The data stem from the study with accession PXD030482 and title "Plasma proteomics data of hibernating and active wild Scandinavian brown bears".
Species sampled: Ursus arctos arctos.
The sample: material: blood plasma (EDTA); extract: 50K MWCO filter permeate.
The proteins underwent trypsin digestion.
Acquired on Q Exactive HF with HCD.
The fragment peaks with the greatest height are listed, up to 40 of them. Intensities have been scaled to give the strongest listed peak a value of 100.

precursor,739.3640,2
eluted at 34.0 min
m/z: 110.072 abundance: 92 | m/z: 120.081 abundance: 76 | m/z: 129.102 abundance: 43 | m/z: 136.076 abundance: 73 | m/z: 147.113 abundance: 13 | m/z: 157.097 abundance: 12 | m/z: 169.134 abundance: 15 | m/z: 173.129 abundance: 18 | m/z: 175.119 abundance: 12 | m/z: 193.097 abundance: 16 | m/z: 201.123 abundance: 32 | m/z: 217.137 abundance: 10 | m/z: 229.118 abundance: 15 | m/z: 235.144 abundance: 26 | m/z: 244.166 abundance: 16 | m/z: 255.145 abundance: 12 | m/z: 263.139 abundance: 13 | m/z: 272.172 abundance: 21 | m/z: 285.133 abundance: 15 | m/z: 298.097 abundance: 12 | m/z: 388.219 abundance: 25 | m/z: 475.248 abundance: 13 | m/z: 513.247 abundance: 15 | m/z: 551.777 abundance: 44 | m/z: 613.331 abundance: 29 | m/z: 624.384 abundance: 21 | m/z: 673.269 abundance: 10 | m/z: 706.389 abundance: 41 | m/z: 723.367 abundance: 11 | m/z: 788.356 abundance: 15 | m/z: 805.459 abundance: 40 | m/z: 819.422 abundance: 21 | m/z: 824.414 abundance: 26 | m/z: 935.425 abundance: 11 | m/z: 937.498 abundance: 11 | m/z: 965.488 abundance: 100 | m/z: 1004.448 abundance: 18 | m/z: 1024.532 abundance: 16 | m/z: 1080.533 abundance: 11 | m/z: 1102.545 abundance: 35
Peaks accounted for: 175.119 y1, 272.172 y2, 706.389 y6, 805.459 y7, 965.488 y8, 1102.545 y9, 551.777 y9²⁺, 229.118 b2, 513.247 b4, 255.145 y2-NH3, 201.123 a2, 285.133 int. FH, 298.097 int. HC(+57.02), 110.072 immonium H, 120.081 immonium F
Top hit: DLFHC(+57.02)VSFTVPR, very strong
PTMs: carbamidomethylation on C5
Calculated mass: 1476.7184 Da
Precursor mass error: -3.3 ppm
Bond coverage: 7 of 11
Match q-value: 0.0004
Protein match: Alpha-2-macroglobulin (A2M, A0A452R4E0)
Protein positions: 107-118
Measured neutral mass: 1476.713 Da
Order not shown by the fragments: D1-L2, S7-V10